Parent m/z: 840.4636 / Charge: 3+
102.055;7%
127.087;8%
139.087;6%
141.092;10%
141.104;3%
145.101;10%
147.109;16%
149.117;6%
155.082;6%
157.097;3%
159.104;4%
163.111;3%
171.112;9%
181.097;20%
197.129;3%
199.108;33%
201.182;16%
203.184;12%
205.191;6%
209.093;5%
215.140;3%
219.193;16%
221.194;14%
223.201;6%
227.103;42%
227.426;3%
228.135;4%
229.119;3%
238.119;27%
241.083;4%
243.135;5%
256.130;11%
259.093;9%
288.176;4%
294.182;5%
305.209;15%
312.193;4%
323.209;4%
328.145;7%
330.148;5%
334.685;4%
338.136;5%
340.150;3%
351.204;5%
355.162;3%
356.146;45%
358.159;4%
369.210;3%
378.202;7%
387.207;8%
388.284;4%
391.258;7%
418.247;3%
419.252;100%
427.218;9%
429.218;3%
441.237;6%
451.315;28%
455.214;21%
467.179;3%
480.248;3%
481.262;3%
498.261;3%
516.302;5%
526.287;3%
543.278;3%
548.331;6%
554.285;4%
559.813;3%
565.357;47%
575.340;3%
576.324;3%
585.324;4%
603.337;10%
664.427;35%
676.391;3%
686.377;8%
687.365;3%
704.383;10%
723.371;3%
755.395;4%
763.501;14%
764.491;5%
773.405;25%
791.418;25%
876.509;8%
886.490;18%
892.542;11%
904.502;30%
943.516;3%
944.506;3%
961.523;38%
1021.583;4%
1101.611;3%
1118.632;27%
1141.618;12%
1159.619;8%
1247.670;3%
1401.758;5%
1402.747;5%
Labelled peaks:
y1 +K(itraq8): 451.32
y2 +N: 565.36
y3 +V: 664.43
y4 +V: 763.50
y5 +E: 892.54
y6 +E: 1021.58
y7 +P: 1118.63
y7^2+: 559.81
y8 +E: 1247.67
b1 +(itraq8)-N: 419.25
b2 +P: 516.30
b3 +S: 603.34
b4 +T: 704.38
b5 +S: 791.42
b6 +L: 904.50
b7 +G: 961.52
b9 +PT: 1159.62
b11 +LE: 1401.76
y2-17: 548.33
y7-17: 1101.61
b3-18: 585.32
b4-18: 686.38
b4-17: 687.37
b5-18: 773.41
b6-18: 886.49
b7-18: 943.52
b7-17: 944.51
b9-18: 1141.62
a1: 391.26
a3: 575.34
a4: 676.39
a6: 876.51
int. GP-28: 127.09
int. GP: 155.08
int. LG: 171.11
int. PT-18: 181.10
int. PT: 199.11
int. EP-18: 209.09
int. EP: 227.10
int. EV: 229.12
int. GPT-18: 238.12
int. LE: 243.14
int. GPT: 256.13
int. EE: 259.09
int. PTL-18: 294.18
int. PTL: 312.19
int. EEV-18: 340.15
int. EPE: 356.15
int. EEV: 358.16
int. LGPT: 369.21
int. PEEV: 455.21
int. PSTSLG: 543.28
Imm-E: 102.06
whole tag: 305.21
First choice: (itraq8)-NPSTSLGPTLEPEEVVNK(itraq8)
Probability: 0.99
Other contenders: none
Mods: an iTRAQ 8-plex tag on the N-terminus and an iTRAQ 8-plex tag on K18
Chemical formula: C96[13C]14H183N27[15N]2O37
Calculated mass: 2518.3740 Da
Mass error: -2.0 ppm
Explained intensity: 75%
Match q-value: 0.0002

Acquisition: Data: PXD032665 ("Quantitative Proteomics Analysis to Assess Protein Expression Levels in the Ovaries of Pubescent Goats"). The sample material stems from Capra hircus. Recorded for this sample: strain: Anhui white goat; material: ovary; itraq mix: prepubertal and pubertal ovaries. The proteins underwent trypsin digestion. Acquisition instrument: Q Exactive HF.